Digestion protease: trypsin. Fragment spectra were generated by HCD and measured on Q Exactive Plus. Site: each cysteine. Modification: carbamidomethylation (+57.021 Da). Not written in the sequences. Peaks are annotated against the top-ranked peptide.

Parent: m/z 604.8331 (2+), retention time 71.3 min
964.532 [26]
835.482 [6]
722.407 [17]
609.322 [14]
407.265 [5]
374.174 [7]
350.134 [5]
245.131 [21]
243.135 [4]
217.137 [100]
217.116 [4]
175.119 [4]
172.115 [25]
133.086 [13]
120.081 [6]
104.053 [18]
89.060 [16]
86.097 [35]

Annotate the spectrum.
86.097 Imm-L/I
104.053 Imm-M
120.081 Imm-F
217.137 a2
243.135 int. IE
245.131 b2
350.134 int. SDF
374.174 b3
407.265 y3
609.322 y5
722.407 y6
964.532 y8

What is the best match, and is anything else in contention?
1) MIEILSDFLK	99%

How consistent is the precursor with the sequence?
With a calculated m/z of 604.8334, the error comes to -0.5 ppm.

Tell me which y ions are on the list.
y3, y5, y6 and y8.

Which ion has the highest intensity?
The ion at m/z 217.137 is a2, corresponding to the first 2 residues (MI), charge 1+, minus CO.

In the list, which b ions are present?
b2 and b3.